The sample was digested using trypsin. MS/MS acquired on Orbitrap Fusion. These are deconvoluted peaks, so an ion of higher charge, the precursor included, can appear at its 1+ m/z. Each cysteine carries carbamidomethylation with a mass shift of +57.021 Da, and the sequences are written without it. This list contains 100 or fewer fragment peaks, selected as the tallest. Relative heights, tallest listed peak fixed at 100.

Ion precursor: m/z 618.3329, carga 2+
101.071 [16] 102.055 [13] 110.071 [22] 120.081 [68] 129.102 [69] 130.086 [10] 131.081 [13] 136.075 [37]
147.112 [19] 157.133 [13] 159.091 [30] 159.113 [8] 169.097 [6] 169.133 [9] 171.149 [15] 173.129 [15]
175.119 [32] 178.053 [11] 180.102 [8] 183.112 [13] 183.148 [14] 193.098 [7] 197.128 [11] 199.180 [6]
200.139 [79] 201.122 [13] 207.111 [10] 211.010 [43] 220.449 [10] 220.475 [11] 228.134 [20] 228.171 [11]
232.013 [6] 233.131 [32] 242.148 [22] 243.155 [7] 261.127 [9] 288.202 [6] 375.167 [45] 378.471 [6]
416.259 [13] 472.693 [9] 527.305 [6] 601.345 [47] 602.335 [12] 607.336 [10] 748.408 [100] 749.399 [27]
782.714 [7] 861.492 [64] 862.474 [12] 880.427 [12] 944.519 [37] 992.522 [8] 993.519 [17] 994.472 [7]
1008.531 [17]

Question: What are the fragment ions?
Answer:
mz,ion
101.071,Imm-Q
120.081,Imm-F
175.119,y1
200.139,a2
228.134,b2
233.131,int LM(ox)-CO
242.148,int GAI
261.127,int LM(ox)
288.202,y2
375.167,b3
416.259,y4
601.345,y6
748.408,y7
861.492,y8
1008.531,y9

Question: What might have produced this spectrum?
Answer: NLM(ox)IFGQGAIR
Assignment confidence: very high, 99%

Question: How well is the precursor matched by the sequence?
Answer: The error is +1.6 ppm relative to the theoretical m/z of 618.3319.